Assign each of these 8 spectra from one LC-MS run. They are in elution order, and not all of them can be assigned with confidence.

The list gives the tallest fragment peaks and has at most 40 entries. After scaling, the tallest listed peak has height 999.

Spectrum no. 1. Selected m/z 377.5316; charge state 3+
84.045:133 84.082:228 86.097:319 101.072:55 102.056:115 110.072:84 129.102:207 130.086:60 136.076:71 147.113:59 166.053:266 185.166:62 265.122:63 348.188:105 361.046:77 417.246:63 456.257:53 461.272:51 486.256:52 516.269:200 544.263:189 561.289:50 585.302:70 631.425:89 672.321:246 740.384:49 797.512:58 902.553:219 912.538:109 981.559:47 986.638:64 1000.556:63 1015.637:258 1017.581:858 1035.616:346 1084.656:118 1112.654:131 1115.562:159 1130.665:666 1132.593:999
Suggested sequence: ARVEEEAAQK
Estimated confidence: 90%
Not ruled out: none close
Precursor mass error: +0.2 ppm
Protein: Myosin-9 (MYH9, P35579)
Species: Homo sapiens
Observed mass: 1129.573 Da
Ion assignments: 84.045 is imm. E-H2O; 84.082 is imm. K-NH3; 101.072 is imm. Q; 102.056 is imm. E; 129.102 is y1-H2O; 130.086 is y1-NH3; 147.113 is y1; 417.246 is y4; 456.257 is b4; 585.302 is b5

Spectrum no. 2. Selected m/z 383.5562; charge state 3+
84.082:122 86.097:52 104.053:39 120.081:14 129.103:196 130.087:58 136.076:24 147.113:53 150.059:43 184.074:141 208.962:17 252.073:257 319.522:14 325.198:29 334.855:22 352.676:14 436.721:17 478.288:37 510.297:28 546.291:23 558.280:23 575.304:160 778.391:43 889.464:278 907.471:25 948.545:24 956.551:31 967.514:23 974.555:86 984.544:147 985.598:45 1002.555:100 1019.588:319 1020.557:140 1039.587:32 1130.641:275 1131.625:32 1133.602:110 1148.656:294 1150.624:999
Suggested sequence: RRFDEGKLK
Estimated confidence: 99%
Not ruled out: none close
Precursor mass error: +0.5 ppm
Protein: Calponin-3 (CNN3, Q15417)
Species: Homo sapiens
Observed mass: 1147.647 Da
Ion assignments: 84.082 is imm. K-NH3; 86.097 is imm. L/I; 120.081 is imm. F; 129.103 is y1-H2O; 130.087 is y1-NH3; 147.113 is y1; 352.676 is b5++; 436.721 is b7-NH3++; 558.280 is b4-NH3; 575.304 is b4; 889.464 is b7; 974.555 is a8; 984.544 is b8-H2O; 1002.555 is b8; 1148.656 is precursor

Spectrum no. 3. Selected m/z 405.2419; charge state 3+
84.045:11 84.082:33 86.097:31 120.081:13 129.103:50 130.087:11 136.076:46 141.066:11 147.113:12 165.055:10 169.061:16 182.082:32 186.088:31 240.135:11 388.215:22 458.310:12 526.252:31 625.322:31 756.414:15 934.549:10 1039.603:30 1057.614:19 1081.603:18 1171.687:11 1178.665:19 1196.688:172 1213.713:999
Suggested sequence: KRRGEELIGR
Estimated confidence: 60%
Not ruled out: other (confidence 40%)
Observed mass: 1212.704 Da
Ion assignments: 84.045 is imm. E-H2O; 84.082 is imm. K-NH3; 86.097 is imm. L/I; 458.310 is y4; 756.414 is b6; 1039.603 is b9; 1213.713 is precursor

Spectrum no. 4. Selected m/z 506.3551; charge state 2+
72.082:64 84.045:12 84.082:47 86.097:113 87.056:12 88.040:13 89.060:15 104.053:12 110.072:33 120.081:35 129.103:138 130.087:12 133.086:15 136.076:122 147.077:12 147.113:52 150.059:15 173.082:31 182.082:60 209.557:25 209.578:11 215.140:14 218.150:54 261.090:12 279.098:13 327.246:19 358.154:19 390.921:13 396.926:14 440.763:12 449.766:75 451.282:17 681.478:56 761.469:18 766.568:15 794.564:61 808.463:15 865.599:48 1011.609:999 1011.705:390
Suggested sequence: VALRKLLAK
Estimated confidence: 40%
Not ruled out: KRALVILAK (confidence 30%); other (confidence 30%)
Different peptides fit this precursor.
Observed mass: 1010.696 Da
Ion assignments, taking the likeliest candidate: 72.082 is imm. V; 84.082 is imm. K-NH3; 86.097 is imm. L/I; 129.103 is y1-H2O; 130.087 is y1-NH3; 147.113 is y1; 218.150 is y2; 681.478 is b6; 766.568 is a7; 794.564 is b7; 865.599 is b8; 1011.705 is precursor

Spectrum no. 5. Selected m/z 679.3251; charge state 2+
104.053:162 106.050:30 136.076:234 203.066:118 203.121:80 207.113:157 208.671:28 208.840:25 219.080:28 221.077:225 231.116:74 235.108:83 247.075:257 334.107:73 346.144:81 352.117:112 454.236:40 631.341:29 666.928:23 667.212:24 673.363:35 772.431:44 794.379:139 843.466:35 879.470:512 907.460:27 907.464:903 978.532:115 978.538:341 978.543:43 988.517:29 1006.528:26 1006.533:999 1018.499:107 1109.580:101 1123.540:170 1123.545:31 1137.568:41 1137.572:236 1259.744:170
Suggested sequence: YASGRTTGIVMDS
Estimated confidence: 99%
Not ruled out: none close
Precursor mass error: +0.9 ppm
Observed mass: 1356.636 Da
Ion assignments: 104.053 is imm. M; 106.050 is y1; 136.076 is imm. Y; 203.066 is y2-H2O; 203.121 is internal VM-CO; 207.113 is a2; 219.080 is internal MD-CO; 221.077 is y2; 231.116 is internal VM; 235.108 is b2; 247.075 is internal MD; 334.107 is y3-H2O; 346.144 is internal VMD; 352.117 is y3; 454.236 is b9++; 794.379 is b8; 879.470 is a9; 907.464 is b9; 978.538 is a10; 988.517 is b10-H2O; 1006.533 is b10; 1018.499 is y10-H2O; 1109.580 is a11; 1123.540 is y11; 1137.572 is b11

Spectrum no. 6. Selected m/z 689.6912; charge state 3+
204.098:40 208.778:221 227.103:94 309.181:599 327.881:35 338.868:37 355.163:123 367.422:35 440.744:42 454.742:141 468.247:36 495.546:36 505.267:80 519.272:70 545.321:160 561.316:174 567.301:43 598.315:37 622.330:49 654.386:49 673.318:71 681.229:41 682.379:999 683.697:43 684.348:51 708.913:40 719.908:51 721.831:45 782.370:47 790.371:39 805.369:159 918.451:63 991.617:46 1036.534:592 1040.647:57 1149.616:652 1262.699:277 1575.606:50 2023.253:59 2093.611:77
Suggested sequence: RQLFHPEQLITGKEDAAN
Estimated confidence: 80%
Not ruled out: RQIFHPEQLITGKEDAAN (confidence 10%)
The I/L forms fit the peaks equally well.
Observed mass: 2066.052 Da
Ion assignments, taking the likeliest candidate: 204.098 is y2; 227.103 is internal PE; 355.163 is internal PEQ; 454.742 is b7++; 468.247 is internal PEQL; 545.321 is b4; 654.386 is a5; 682.379 is b5; 684.348 is y13-H2O++; 805.369 is y8; 918.451 is y9; 1036.534 is b8; 1149.616 is b9; 1262.699 is b10

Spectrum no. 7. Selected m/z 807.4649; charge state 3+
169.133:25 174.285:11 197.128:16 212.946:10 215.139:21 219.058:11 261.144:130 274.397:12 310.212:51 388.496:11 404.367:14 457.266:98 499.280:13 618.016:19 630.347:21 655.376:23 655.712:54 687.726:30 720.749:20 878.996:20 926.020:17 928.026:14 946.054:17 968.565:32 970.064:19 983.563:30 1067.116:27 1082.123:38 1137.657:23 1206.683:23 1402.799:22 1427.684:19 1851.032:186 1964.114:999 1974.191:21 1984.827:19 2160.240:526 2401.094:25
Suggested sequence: TLSEKAKPALEDLRQGLLPVLE
Estimated confidence: 60%
Not ruled out: other (confidence 40%)
Observed mass: 2419.373 Da
Ion assignments: 197.128 is b2-H2O; 215.139 is b2; 261.144 is y2; 310.212 is internal LPV; 457.266 is y4; 630.347 is b6; 926.020 is b17++; 1851.032 is b17; 1964.114 is b18; 2160.240 is b20

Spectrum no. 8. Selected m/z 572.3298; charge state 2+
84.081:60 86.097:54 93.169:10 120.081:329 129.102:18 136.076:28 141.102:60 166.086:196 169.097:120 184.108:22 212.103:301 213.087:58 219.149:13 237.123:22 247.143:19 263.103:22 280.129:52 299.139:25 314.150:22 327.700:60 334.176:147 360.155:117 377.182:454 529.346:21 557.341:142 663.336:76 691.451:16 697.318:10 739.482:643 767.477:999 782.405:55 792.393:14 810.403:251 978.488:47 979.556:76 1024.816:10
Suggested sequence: SRISLPLPNF
Estimated confidence: 99%
Not ruled out: none close
Precursor mass error: +0.2 ppm
Protein: Vimentin (VIM, P08670)
Species: Homo sapiens
Observed mass: 1142.645 Da
Ion assignments: 86.097 is imm. L/I; 120.081 is imm. F; 166.086 is y1; 184.108 is internal PN-CO; 212.103 is internal PN; 263.103 is y2-NH3; 280.129 is y2; 327.700 is b6++; 360.155 is y3-NH3; 377.182 is y3; 529.346 is a5; 557.341 is b5; 739.482 is a7; 767.477 is b7
Probably mixed in: KYEELFPAF, 2+, precursor 572.29. Ions: 237.123 is y2; 334.176 is y3; 663.336 is b5; 810.403 is b6; 978.488 is b8

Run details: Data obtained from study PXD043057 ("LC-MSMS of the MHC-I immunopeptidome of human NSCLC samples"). Origin (species): Homo sapiens. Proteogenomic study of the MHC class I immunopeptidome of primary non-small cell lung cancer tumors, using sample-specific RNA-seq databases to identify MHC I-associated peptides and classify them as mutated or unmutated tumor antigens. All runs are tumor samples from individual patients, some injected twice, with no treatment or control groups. Sample details: material: lung tumor tissue; clinical group: non-small cell lung carcinoma; extract: MHC class I immunoprecipitation (W6/32), eluted peptides. The peptides were not produced by a protease digestion step. Source instrument: orbitrap.